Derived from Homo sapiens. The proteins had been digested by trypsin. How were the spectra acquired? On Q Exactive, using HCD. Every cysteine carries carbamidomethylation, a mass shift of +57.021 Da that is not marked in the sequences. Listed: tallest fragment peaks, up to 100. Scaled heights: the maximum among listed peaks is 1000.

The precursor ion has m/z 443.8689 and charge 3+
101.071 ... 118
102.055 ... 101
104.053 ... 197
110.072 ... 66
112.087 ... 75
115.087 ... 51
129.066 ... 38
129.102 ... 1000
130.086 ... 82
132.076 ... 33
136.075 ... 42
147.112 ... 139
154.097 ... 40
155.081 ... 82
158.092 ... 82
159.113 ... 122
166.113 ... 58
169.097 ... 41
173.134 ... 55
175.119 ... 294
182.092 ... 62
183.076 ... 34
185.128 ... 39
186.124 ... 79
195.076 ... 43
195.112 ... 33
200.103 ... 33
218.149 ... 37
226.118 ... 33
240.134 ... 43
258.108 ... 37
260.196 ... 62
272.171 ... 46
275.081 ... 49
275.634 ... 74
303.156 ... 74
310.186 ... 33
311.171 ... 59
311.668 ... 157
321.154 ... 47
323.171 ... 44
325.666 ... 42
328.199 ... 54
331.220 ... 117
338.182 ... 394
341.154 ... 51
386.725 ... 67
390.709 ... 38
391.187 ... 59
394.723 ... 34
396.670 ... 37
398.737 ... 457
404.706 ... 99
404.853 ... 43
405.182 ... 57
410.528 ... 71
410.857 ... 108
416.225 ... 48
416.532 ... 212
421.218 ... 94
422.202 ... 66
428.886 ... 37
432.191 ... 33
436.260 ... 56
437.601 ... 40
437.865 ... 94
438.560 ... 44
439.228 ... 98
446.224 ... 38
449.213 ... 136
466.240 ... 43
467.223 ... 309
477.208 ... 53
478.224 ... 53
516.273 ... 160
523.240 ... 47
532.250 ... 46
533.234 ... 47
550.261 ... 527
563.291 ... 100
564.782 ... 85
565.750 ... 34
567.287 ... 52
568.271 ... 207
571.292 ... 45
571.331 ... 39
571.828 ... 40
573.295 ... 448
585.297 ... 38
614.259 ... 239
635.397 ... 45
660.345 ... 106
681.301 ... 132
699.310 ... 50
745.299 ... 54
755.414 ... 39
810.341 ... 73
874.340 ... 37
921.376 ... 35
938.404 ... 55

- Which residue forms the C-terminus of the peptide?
  R (arginine).

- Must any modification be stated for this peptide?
  Yes, it bears oxidation on M7.

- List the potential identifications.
  1. QAKQEMM[Oxidation]EYR (secure)

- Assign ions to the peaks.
  * 175.119 = y1+ +R
* 338.182 = y2+ +Y
* 467.223 = y3+ +E
* 614.259 = y4+ +M[Oxidation]
* 745.299 = y5+ +M
* 874.340 = y6+ +E
* 565.750 = y8++ +KQ
* 200.103 = b2+ +QA
* 328.199 = b3+ +K
* 585.297 = b5+ +QE
* 432.191 = b7++ +MM[Oxidation]
* 158.092 = y1-NH3+
* 321.154 = y2-NH3+
* 449.213 = y3-H2O+
* 550.261 = y4-CH4SO+
* 681.301 = y5-CH4SO+
* 810.341 = y6-CH4SO+
* 938.404 = y7-CH4SO+
* 182.092 = b2-H2O+
* 183.076 = b2-NH3+
* 310.186 = b3-H2O+
* 311.171 = b3-NH3+
* 439.228 = b4-NH3+
* 567.287 = b5-H2O+
* 568.271 = b5-NH3+
* 699.310 = b6-NH3+
* 101.071 = a1+
* 437.865 = parent-H2O+++
* 102.055 = imm. E
* 104.053 = imm. M
* 112.087 = imm. R-NH3
* 136.075 = imm. Y

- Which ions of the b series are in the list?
  b2, b3, b5 and b7.

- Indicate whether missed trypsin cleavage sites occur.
  The enzyme failed to cut after K3, giving a count of 1.

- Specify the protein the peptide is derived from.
  Desmin (DES, P17661), residues 316 to 325.